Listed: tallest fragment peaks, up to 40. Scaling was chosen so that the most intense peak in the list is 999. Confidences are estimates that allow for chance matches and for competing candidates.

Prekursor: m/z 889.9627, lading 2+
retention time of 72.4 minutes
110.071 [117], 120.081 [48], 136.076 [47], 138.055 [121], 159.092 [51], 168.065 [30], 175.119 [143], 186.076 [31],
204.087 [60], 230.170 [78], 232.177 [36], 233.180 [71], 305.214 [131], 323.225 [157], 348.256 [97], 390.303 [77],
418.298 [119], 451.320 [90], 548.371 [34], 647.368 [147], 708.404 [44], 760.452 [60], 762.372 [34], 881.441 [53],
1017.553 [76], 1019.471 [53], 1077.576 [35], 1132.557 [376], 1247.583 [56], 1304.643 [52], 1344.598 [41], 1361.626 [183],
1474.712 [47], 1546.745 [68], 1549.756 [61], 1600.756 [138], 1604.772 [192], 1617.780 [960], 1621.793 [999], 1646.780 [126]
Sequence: (tmtpro)-INDLEQC(cam)QWIR - 99%
Modifications: a TMTpro tag on the N-terminus and carbamidomethylation on C7
Monoisotopic mass: 1777.9106 Da
Error: +0.1 ppm
Explained intensity: 30%
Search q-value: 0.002
From protein: 2-oxoglutarate dehydrogenase complex component E1 (Ogdh, Q5XI78)
Location: 225-235
Observed mass: 1777.911 Da
Fragment matches: 159.092 (imm(W)), 175.119 (y1), 305.214 (cleaved tag), 390.303 (a1), 418.298 (b1), 647.368 (b3), 760.452 (b4), 762.372 (y5), 881.441 (parent-NH3²⁺), 1017.553 (b6), 1019.471 (y7), 1132.557 (y8), 1247.583 (y9), 1344.598 (y10-NH3), 1361.626 (y10)

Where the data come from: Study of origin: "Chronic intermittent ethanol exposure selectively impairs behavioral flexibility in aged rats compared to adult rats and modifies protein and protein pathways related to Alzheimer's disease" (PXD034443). Sample organism: Rattus norvegicus. Sample conditions: material: hippocampus; time: aged (70 weeks old at start); tmt mix: ethanol gavage and water gavage rats; fraction: 23. Digestion enzyme: trypsin. Tandem mass spectra were obtained on Q Exactive HF.